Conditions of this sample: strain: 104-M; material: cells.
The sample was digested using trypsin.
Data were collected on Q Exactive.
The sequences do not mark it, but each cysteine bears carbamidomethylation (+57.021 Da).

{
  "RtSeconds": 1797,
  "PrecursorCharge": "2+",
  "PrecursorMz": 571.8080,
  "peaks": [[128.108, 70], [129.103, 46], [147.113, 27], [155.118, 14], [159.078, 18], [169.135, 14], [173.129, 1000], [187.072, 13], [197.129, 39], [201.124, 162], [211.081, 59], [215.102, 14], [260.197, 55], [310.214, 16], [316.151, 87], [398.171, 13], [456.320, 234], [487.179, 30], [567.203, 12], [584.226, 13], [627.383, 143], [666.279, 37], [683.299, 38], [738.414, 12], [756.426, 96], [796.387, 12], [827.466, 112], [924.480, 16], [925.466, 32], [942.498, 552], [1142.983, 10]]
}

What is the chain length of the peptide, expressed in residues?
Residue count: 11.

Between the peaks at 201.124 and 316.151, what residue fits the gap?
Taking the difference yields 115.027, in agreement with aspartate (D), residue mass 115.027.

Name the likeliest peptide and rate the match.
TVDAEGNPVLK [0.99]

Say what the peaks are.
y1-H2O at 129.10; y1 at 147.11; DA-CO internal at 159.08; PV-CO internal at 169.14; a2 at 173.13; DA internal at 187.07; PV internal at 197.13; b2 at 201.12; VD internal at 215.10; y2 at 260.20; PVL internal at 310.21; b3 at 316.15; EGNP internal at 398.17; y4 at 456.32; y6 at 627.38; y7-H2O at 738.41; y7 at 756.43; y8 at 827.47; y9-H2O at 924.48; y9-NH3 at 925.47; y9 at 942.50

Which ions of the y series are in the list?
y1, y2, y4, y6, y7, y8 and y9.

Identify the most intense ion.
m/z 173.129 is a2: the first 2 residues (TV), charge 1+, minus CO.

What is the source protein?
DNA-directed RNA polymerase subunit beta' (rpoC, Q57CP9), residues 556 to 566.

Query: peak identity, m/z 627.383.
m/z 627.383 = y6; the last 6 residues (GNPVLK), charge 1+.